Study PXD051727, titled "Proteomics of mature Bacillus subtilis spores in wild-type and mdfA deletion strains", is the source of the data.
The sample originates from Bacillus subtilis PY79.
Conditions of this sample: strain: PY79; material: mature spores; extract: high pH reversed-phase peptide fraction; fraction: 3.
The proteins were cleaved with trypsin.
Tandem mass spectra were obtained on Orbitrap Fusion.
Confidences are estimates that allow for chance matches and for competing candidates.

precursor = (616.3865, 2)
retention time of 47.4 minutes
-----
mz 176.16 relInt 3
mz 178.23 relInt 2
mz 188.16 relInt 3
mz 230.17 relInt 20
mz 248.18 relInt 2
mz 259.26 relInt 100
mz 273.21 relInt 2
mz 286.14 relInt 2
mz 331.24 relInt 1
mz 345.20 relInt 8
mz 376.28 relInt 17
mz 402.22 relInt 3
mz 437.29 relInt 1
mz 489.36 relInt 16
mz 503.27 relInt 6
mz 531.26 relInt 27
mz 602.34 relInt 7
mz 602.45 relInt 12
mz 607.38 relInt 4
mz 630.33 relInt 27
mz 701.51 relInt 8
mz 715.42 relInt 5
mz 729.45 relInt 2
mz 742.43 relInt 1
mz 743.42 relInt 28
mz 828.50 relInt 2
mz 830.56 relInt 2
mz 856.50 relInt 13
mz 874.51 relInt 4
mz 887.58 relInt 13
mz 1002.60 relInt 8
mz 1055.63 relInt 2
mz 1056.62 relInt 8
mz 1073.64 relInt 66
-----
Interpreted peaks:
- 376.28: y1
- 489.36: y2
- 602.45: y3
- 701.51: y4
- 830.56: y5
- 887.58: y6
- 345.20: b1
- 402.22: b2
- 531.26: b3
- 630.33: b4
- 743.42: b5
- 856.50: b6
- 503.27: a3
- 602.34: a4
- 715.42: a5
- 828.50: a6
- 607.38: p-18^2+
- 286.14: internal-GEV
- 230.17: cleaved tag
Candidate: (tmt)-DGEVILK(tmt)
Confidence: 0.99
Modifications: a TMT 6/10/11-plex tag on the N-terminus and a TMT 6/10/11-plex tag on K7
Precursor error: -0.4 ppm
Matched intensity: 52%
Observed mass: 1230.758 Da
Order not fixed by the main ion series: none